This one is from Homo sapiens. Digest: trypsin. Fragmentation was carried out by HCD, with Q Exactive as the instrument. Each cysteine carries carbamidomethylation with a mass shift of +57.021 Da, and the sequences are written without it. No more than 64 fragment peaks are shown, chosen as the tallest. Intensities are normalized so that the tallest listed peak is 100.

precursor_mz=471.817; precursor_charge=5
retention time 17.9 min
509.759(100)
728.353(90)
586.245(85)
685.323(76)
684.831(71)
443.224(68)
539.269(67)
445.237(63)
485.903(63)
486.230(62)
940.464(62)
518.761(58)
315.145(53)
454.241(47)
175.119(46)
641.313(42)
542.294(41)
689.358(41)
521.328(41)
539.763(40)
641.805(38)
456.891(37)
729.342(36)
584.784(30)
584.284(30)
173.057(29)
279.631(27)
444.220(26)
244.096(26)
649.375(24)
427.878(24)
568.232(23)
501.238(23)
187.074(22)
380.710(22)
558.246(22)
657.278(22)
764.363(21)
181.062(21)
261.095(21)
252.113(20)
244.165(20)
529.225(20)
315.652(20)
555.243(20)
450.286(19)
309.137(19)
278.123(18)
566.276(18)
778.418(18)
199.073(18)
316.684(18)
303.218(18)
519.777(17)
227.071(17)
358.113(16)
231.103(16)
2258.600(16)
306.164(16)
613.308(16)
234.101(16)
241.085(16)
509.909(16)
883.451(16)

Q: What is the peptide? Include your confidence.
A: {"GGHGYGGAGDASSGFHGGHFVHMR": "secure, 99%"}

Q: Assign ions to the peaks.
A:
- 175.119: y1
- 306.164: y2
- 443.224: y3
- 542.294: y4
- 689.358: y5
- 883.451: y7
- 940.464: y8
- 539.269: y9 2+
- 641.313: y11 2+
- 427.878: y11 3+
- 684.831: y12 2+
- 456.891: y12 3+
- 728.353: y13 2+
- 485.903: y13 3+
- 252.113: b3
- 309.137: b4
- 529.225: b6
- 586.245: b7
- 657.278: b8
- 234.101: b3-H2O
- 568.232: b7-H2O
- 558.246: a7
- 244.096: internal-AGD

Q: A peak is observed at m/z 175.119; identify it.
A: m/z 175.119 is identified as y1, representing the last residue (R), charge 1+.